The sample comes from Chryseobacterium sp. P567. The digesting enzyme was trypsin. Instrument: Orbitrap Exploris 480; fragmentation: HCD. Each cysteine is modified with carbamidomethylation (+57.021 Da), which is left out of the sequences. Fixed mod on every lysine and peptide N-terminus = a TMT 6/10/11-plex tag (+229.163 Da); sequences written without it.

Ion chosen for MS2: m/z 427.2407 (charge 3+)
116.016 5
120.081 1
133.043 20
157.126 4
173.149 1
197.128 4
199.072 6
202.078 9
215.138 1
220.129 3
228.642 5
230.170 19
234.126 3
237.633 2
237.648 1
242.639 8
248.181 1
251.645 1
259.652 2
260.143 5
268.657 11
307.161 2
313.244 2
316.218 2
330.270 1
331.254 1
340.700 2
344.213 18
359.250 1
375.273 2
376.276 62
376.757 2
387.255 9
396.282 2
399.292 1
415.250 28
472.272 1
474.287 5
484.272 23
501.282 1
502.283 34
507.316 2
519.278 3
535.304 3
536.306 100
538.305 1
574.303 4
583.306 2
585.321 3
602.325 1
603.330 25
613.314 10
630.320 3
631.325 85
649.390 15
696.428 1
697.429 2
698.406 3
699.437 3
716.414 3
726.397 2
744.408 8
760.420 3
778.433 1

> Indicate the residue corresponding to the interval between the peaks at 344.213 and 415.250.
The gap comes to 71.037. The residue that fits is alanine (A), residue mass 71.037.

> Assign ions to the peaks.
133.043 → imm(C(cam))
230.170 → whole tag
260.143 → y2-NH3++
268.657 → y2++
316.218 → a1
344.213 → b1
359.250 → y1-NH3
376.276 → y1
387.255 → a2
415.250 → b2
474.287 → a3
484.272 → b3-H2O
502.283 → b3
519.278 → y2-NH3
536.306 → y2
603.330 → a4
613.314 → b4-H2O
631.325 → b4
649.390 → y3
716.414 → a5
726.397 → b5-H2O
744.408 → b5
760.420 → y4-H2O
778.433 → y4

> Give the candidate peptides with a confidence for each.
1. NASELCK, probability 99%